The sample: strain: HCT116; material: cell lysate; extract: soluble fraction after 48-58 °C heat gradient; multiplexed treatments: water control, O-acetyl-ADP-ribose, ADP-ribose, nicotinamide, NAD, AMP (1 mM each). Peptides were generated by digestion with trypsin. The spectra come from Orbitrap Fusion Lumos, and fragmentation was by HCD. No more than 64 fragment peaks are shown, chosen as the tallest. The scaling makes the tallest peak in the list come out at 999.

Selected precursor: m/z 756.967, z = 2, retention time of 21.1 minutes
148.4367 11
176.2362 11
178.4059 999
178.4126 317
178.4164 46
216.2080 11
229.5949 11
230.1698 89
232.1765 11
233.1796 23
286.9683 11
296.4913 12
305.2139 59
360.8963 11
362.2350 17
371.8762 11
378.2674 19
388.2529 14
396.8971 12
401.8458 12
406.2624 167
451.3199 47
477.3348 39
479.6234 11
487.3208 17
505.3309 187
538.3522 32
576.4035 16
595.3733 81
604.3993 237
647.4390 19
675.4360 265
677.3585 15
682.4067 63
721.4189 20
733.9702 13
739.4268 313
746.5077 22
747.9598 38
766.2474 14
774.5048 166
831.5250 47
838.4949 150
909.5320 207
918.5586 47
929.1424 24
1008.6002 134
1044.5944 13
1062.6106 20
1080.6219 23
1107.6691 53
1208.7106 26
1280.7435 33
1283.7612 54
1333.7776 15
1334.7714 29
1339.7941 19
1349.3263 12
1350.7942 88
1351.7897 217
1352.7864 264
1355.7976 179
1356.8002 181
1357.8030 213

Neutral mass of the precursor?
The value is 1511.919 Da, the product of (m/z − 1.00728) and 2.

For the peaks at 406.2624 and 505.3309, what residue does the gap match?
A residue mass of 99.0684, that of valine (V), matches the observed gap of 99.0685.

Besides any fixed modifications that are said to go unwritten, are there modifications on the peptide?
Yes. On the peptide: a TMTpro tag on the N-terminus and a TMTpro tag on K10.

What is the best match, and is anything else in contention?
[+304.2071]-TVVAVGSGSK[+304.2071] - 99%

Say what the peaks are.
{"y1": 451.3199, "y2": 538.3522, "y3": 595.3733, "y4": 682.4067, "y5": 739.4268, "y6": 838.4949, "y7": 909.5320, "y8": 1008.6002, "y9": 1107.6691, "b1": 406.2624, "b2": 505.3309, "b3": 604.3993, "b4": 675.4360, "b5": 774.5048, "b6": 831.5250, "b7": 918.5586, "b9": 1062.6106, "y5-H2O": 721.4189, "b2-H2O": 487.3208, "b9-H2O": 1044.5944, "a1": 378.2674, "a2": 477.3348, "a3": 576.4035, "a4": 647.4390, "a5": 746.5077, "prec-H2O^2": 747.9598, "tag ion": 305.2139}

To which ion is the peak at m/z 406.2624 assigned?
The signal at m/z 406.2624 is annotated b1: the first residue (T), charge 1+.